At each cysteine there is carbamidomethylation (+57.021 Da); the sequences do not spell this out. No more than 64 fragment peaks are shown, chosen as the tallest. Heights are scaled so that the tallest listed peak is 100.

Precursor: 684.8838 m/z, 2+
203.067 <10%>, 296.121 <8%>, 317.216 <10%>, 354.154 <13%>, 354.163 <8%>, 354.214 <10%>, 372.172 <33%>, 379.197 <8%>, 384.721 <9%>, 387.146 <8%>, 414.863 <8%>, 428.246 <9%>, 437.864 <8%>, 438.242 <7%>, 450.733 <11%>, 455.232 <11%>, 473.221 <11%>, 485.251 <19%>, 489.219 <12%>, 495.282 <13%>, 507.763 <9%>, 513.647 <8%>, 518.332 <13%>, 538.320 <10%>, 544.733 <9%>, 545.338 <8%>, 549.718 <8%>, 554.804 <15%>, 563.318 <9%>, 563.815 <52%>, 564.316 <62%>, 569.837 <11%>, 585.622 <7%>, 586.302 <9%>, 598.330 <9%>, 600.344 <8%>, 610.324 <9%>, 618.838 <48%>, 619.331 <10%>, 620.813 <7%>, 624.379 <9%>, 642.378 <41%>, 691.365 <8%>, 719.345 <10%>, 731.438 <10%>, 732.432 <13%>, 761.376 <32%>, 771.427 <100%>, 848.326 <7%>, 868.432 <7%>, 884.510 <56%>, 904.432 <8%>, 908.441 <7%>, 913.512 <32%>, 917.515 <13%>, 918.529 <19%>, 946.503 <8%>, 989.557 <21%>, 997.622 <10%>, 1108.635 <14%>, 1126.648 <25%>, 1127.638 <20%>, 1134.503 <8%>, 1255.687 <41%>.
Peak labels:
mz,ion
545.338,y4
642.378,y5
771.427,y6
884.510,y7
997.622,y8
1126.648,y9
563.815,y9^2
1255.687,y10
372.172,b3
485.251,b4
598.330,b5
624.379,y5-H2O
1108.635,y9-H2O
619.331,y10-H2O^2
354.163,b3-H2O
538.320,b9-H2O^2
564.316,y9^2 M+1
Possible peptides:
  IEEIIEPLREK 0.99
Mods: none
Chemical formula: C61H105N15O20
Error: -9.5 ppm
Explained intensity: 47%
Species: Bos taurus
Neutral mass: 1367.753 Da

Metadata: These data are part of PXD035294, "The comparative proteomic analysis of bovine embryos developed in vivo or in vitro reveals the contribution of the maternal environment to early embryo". The sample derives from Bos taurus. Conditions of this sample: material: pool of 4 embryos; time: 4-6 cell stage. The protease used was trypsin. The measurements were made on timsTOF.